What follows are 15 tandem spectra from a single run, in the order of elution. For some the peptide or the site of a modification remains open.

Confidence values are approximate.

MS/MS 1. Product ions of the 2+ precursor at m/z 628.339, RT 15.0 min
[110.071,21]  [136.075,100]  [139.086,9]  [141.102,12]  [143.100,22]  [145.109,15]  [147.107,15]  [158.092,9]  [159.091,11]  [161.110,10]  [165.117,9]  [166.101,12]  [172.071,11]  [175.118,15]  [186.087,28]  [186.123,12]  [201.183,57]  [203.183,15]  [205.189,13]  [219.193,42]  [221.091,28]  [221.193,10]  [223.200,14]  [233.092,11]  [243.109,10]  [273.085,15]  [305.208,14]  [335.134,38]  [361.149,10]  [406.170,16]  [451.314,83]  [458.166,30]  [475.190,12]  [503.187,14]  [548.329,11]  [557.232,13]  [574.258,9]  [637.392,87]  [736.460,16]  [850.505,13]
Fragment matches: 136.075 -> imm(Y), 158.092 -> internal-NA-CO, 159.091 -> imm(W), 172.071 -> internal-GN, 186.087 -> internal-NA, 221.091 -> b2, 243.109 -> internal-GNA, 335.134 -> b3, 406.170 -> b4, 451.314 -> y1, 503.187 -> b5-NH3, 637.392 -> y2, 736.460 -> y3, 850.505 -> y4
Call: YGNANVWK(+304.21)
Confidence in the match: almost certain, 99%
Next best: -
Neutral mass: 1254.663 Da

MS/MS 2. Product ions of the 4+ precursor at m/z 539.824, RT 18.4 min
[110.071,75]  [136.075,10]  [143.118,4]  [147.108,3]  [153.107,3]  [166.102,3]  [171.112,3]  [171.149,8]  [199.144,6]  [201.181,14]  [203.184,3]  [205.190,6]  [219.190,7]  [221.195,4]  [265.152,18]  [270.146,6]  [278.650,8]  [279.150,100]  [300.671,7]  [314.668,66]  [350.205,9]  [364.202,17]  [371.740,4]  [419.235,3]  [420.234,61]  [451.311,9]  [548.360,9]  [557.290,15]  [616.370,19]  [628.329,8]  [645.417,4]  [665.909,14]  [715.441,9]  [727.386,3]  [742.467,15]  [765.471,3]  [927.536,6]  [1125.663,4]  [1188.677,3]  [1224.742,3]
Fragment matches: 110.071 -> imm(H), 136.075 -> imm(Y), 143.118 -> internal-AV-CO, 171.112 -> internal-AV, 171.149 -> internal-VV-CO, 199.144 -> internal-VV, 270.146 -> b2-H2O++, 279.150 -> b2++, 314.668 -> b3++, 364.202 -> b4++, 371.740 -> y4++, 420.234 -> b1, 451.311 -> y1, 548.360 -> y2, 557.290 -> b2, 616.370 -> y8++, 628.329 -> b3, 645.417 -> y3, 665.909 -> y9++, 715.441 -> y10++, 727.386 -> b4, 742.467 -> y4
Call: (+304.21)-DHAVVVGVYR(+14.02)PPPK(+304.21)
Confidence in the match: highly likely, 85%
Next best: anything else (less likely, 15%)
Neutral mass: 2155.267 Da

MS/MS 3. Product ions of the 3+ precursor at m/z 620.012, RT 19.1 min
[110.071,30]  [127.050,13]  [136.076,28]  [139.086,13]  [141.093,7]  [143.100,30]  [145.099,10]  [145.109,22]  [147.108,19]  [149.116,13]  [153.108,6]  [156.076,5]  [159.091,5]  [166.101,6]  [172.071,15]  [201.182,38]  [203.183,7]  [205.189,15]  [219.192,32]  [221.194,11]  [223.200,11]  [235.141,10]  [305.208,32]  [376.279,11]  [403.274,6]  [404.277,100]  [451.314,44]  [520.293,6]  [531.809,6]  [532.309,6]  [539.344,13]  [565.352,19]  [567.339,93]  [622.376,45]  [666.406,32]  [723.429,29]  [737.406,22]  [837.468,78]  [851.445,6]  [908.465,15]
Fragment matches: 136.076 -> imm(Y), 172.071 -> internal-GN, 305.208 -> tag ion, 376.279 -> a1, 404.277 -> b1, 451.314 -> y1, 539.344 -> a2, 565.352 -> y2, 567.339 -> b2, 622.376 -> y3, 666.406 -> b3, 723.429 -> b4, 737.406 -> y4, 837.468 -> b5, 851.445 -> y5, 908.465 -> y6
Call: (+304.21)-VYVGNLGNN(+0.98)GNK(+304.21)
Confidence in the match: almost certain, 98%
Next best: -
Neutral mass: 1857.014 Da

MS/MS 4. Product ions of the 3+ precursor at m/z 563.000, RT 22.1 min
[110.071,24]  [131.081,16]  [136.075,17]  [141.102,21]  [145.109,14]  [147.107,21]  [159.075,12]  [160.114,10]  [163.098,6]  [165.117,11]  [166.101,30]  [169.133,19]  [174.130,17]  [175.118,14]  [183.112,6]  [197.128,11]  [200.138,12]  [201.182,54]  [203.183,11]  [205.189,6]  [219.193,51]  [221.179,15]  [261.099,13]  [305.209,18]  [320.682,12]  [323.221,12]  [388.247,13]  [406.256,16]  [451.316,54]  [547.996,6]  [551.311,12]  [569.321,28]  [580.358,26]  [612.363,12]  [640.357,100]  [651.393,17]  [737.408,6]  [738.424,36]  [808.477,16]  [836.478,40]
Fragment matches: 131.081 -> internal-SA-CO, 136.075 -> imm(Y), 159.075 -> internal-SA, 169.133 -> internal-PV-CO, 197.128 -> internal-PV, 305.209 -> tag ion, 406.256 -> b1, 451.316 -> y1, 551.311 -> b2-H2O, 569.321 -> b2, 580.358 -> y2, 612.363 -> a3, 640.357 -> b3, 651.393 -> y3, 737.408 -> b4, 738.424 -> y4, 808.477 -> a5, 836.478 -> b5
Call: (+304.21)-TYAPVISAEK(+304.21)
Confidence in the match: almost certain, 99%
Next best: -
Neutral mass: 1685.978 Da; Specificity: one end was not made by the enzyme

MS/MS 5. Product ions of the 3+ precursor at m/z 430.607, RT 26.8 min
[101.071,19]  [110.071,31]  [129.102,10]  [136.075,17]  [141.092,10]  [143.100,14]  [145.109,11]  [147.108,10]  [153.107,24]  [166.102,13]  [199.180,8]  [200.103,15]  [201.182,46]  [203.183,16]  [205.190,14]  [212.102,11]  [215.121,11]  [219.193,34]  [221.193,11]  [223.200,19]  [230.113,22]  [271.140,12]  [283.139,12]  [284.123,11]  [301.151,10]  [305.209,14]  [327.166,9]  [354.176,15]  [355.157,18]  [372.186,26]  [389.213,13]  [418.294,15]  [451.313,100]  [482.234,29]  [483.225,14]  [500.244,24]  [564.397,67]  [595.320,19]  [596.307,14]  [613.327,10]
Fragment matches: 101.071 -> a1, 200.103 -> internal-AQ, 212.102 -> b2-H2O, 230.113 -> b2, 271.140 -> internal-AAQ, 283.139 -> b3-H2O, 284.123 -> b3-NH3, 301.151 -> b3, 305.209 -> tag ion, 354.176 -> b4-H2O, 355.157 -> b4-NH3, 372.186 -> b4, 451.313 -> y1, 482.234 -> b5-H2O, 500.244 -> b5, 564.397 -> y2, 595.320 -> b6-H2O, 596.307 -> b6-NH3, 613.327 -> b6
Call: QTAAQLILK(+304.21)
Confidence in the match: almost certain, 99%
Next best: -
Neutral mass: 1288.799 Da

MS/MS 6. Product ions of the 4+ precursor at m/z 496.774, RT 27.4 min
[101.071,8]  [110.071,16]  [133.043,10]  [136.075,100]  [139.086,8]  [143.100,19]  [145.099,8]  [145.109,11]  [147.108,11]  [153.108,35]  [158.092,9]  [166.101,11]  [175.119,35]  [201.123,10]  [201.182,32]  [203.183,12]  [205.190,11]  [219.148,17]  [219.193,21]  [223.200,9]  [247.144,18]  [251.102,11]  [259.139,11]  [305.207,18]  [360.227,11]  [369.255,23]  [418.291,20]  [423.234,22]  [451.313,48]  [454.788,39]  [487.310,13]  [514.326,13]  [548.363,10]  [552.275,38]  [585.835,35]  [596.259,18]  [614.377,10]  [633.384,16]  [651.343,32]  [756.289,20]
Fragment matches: 136.075 -> imm(Y), 158.092 -> y1-NH3, 175.119 -> y1, 259.139 -> y2-NH3, 369.255 -> b1++, 423.234 -> y3, 454.788 -> b3++, 552.275 -> y4, 585.835 -> b5++, 651.343 -> y5
Call: (+304.21)-K(+304.21)GNFN(+0.98)YVEFTR
Confidence in the match: highly likely, 90%
Next best: (+304.21)-K(+304.21)GN(+0.98)FNYVEFTR (less likely, 5%)
The peaks do not settle the modification site.
Neutral mass: 1983.067 Da

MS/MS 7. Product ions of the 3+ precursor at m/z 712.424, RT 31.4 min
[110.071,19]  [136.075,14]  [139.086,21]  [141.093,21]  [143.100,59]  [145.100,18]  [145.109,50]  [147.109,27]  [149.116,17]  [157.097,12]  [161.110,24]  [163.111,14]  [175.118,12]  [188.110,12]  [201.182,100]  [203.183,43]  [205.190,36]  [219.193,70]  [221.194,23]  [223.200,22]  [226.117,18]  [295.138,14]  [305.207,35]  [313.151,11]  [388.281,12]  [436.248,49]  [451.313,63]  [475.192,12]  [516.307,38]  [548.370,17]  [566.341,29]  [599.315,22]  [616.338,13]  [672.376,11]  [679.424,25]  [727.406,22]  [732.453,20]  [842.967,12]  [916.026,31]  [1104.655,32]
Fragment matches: 451.313 -> y1, 516.307 -> b3++, 566.341 -> y2, 599.315 -> b2, 672.376 -> b6++, 679.424 -> y3, 842.967 -> b9++, 1104.655 -> y7
Call: (+304.21)-M(+15.99)FK(+304.21)P(+15.99)QALLDK(+304.21)
Confidence in the match: about even, 60%
Next best: anything else (about even, 40%)
Neutral mass: 2134.250 Da

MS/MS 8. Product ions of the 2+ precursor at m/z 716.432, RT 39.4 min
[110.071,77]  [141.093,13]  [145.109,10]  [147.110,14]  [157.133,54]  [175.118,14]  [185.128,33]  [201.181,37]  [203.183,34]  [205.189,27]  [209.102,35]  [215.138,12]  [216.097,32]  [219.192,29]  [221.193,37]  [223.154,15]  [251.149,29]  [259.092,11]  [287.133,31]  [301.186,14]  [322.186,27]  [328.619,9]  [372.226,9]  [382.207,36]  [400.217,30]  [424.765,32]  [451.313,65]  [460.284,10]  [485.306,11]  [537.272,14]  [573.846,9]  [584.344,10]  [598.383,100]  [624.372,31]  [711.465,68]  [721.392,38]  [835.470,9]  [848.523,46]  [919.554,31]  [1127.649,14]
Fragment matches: 110.071 -> imm(H), 157.133 -> a2, 185.128 -> b2, 209.102 -> internal-AH, 215.138 -> internal-LT, 216.097 -> internal-TGG, 223.154 -> internal-HL-CO, 251.149 -> internal-HL, 322.186 -> internal-IAH, 382.207 -> b5-H2O, 400.217 -> b5, 451.313 -> y1, 460.284 -> y5++, 573.846 -> y8++, 584.344 -> b7, 598.383 -> y2, 624.372 -> y9++, 711.465 -> y3, 721.392 -> b8, 848.523 -> y4, 919.554 -> y5
Call: ALTGGIAHLFK(+304.21)
Confidence in the match: almost certain, 99%
Next best: -
Neutral mass: 1430.849 Da

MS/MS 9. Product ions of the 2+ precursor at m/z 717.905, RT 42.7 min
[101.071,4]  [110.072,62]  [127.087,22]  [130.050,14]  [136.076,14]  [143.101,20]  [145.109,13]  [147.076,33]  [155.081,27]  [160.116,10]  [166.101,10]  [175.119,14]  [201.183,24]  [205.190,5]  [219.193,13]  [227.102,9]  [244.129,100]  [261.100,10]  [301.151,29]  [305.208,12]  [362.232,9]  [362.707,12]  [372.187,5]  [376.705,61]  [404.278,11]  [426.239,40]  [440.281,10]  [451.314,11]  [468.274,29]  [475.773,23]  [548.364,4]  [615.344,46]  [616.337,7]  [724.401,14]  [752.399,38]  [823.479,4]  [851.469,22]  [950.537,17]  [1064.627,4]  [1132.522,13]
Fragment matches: 101.071 -> imm(Q), 110.072 -> imm(H), 127.087 -> internal-GP-CO, 130.050 -> y1-NH3, 136.076 -> imm(Y), 147.076 -> y1, 155.081 -> internal-GP, 227.102 -> y2-NH3, 244.129 -> y2, 301.151 -> y3, 372.187 -> y4, 440.281 -> a1, 468.274 -> b1, 475.773 -> b5++, 615.344 -> b2, 724.401 -> a3, 752.399 -> b3, 823.479 -> a4, 851.469 -> b4, 950.537 -> b5
Call: (+304.21)-YFHVVIAGPQ
Confidence in the match: almost certain, 99%
Next best: -
Neutral mass: 1433.795 Da; Specificity: one end was not made by the enzyme

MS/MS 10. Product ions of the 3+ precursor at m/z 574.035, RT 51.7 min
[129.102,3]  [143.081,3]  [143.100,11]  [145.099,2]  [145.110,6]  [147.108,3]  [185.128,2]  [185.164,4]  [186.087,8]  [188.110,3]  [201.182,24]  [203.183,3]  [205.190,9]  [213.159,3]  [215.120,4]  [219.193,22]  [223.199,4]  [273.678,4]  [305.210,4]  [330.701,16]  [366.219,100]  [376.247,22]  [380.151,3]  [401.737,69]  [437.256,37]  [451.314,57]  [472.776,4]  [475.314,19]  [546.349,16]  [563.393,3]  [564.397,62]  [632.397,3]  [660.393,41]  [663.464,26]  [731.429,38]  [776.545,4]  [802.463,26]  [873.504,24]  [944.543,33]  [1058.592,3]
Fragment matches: 475.314 -> b2, 546.349 -> b3, 660.393 -> b4, 731.429 -> b5
Call: (+304.21)-VAANAPK(+304.21)GILR picked at isotope +2
Confidence in the match: less likely, 30%
Next best: (+304.21)-AVAK(+304.21)QYK(+304.21) (less likely, 5%); anything else (more likely than not, 65%)
More than one sequence is compatible with the scan.
Neutral mass: 1719.083 Da (M+2 peak)

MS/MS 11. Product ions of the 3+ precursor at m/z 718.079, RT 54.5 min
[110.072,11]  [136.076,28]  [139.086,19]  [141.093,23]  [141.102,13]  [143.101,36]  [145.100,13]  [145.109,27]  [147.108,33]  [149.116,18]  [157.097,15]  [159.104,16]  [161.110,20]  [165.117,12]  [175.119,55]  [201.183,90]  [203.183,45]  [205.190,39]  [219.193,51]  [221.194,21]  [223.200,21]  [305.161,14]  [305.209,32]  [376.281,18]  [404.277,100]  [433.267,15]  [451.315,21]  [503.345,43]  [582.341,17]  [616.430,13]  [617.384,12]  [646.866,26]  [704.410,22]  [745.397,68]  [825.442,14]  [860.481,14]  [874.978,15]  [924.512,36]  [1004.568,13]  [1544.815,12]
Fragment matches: -
Call: unidentified
Neutral mass: 2151.215 Da

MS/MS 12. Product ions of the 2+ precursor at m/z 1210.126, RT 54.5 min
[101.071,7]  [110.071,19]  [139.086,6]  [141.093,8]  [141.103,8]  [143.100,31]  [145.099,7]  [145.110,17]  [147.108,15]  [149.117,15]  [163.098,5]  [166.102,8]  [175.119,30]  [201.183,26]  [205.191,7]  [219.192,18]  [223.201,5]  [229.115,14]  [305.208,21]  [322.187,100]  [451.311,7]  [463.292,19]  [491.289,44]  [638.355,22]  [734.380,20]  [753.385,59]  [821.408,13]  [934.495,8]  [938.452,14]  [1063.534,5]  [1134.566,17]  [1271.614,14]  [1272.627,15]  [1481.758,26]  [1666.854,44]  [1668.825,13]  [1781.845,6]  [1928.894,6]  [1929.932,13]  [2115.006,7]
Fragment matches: 101.071 -> imm(Q), 110.071 -> imm(H), 175.119 -> y1, 305.208 -> tag ion, 322.187 -> y2, 463.292 -> a1, 491.289 -> b1, 638.355 -> b2, 734.380 -> y6, 753.385 -> b3, 821.408 -> y7, 934.495 -> y8, 938.452 -> b5, 1063.534 -> y9, 1134.566 -> y10, 1271.614 -> y11, 1272.627 -> y11 isotope, 1481.758 -> y13, 1666.854 -> y15, 1668.825 -> b12-NH3, 1781.845 -> y16
Call: (+304.21)-WFN(+0.98)GQPIHAELSPVTDFR
Confidence in the match: highly likely, 90%
Next best: -
Neutral mass: 2418.237 Da

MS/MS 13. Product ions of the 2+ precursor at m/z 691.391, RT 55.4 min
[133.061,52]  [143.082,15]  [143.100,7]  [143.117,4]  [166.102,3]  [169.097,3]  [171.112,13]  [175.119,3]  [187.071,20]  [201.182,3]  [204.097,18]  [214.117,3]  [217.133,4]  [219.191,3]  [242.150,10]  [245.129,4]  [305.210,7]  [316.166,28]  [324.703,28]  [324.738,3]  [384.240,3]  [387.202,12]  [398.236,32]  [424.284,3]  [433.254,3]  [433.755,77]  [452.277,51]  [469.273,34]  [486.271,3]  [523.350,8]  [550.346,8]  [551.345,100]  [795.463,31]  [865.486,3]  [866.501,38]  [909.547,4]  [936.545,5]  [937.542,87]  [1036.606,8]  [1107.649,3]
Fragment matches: 133.061 -> y1, 143.082 -> internal-AA, 143.117 -> internal-AV-CO, 171.112 -> internal-AV, 187.071 -> y2-NH3, 204.097 -> y2, 214.117 -> internal-AAA, 217.133 -> internal-PF-CO, 242.150 -> internal-AAV, 245.129 -> internal-PF, 305.210 -> tag ion, 316.166 -> internal-PFA, 387.202 -> internal-PFAA, 424.284 -> a1, 452.277 -> b1, 486.271 -> internal-PFAAV, 523.350 -> a2, 551.345 -> b2, 795.463 -> b4, 866.501 -> b5, 909.547 -> a6, 937.542 -> b6, 1036.606 -> b7, 1107.649 -> b8
Call: (+304.21)-FVPFAAVAAAN
Confidence in the match: almost certain, 99%
Next best: -
Neutral mass: 1380.767 Da; Specificity: one end was not made by the enzyme

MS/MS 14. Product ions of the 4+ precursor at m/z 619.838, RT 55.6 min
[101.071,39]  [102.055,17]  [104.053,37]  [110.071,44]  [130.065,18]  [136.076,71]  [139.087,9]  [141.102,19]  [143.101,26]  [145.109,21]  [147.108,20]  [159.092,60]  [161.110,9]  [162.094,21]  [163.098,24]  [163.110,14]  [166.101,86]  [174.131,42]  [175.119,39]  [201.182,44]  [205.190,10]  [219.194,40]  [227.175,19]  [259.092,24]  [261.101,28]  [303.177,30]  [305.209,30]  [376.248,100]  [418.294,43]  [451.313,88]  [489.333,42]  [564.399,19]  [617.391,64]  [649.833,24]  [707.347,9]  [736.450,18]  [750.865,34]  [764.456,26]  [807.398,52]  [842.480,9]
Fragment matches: 101.071 -> imm(Q), 102.055 -> imm(E), 110.071 -> imm(H), 175.119 -> y1, 303.177 -> y2, 376.248 -> b1, 489.333 -> b2, 617.391 -> b3, 649.833 -> y10++, 707.347 -> y11++, 750.865 -> y12++, 764.456 -> b4, 807.398 -> y13++
Call: (+304.21)-AIQFVLSDEFSHLRPEQR
Confidence in the match: almost certain, 99%
Next best: -
Neutral mass: 2475.323 Da; Specificity: one end was not made by the enzyme

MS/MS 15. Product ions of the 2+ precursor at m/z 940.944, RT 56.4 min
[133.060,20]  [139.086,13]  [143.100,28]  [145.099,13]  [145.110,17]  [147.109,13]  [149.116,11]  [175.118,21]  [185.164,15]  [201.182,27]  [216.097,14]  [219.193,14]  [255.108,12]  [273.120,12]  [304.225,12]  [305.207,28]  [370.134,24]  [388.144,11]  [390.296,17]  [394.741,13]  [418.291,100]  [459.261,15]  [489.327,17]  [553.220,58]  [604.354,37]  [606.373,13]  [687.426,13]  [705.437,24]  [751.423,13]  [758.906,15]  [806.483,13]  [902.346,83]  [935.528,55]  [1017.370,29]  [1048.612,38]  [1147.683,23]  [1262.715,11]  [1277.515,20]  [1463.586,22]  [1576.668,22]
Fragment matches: 175.118 -> y1, 390.296 -> a1, 418.291 -> b1, 489.327 -> b2, 553.220 -> y4, 604.354 -> b3, 751.423 -> b4, 902.346 -> y7, 1017.370 -> y8, 1277.515 -> y10, 1463.586 -> y12
Call: (+304.21)-IADFLN(+0.98)SFDMSC(+57.02)R
Confidence in the match: almost certain, 99%
Next best: -
Neutral mass: 1879.873 Da

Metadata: Protease for the digest: trypsin. Spectra from Q Exactive.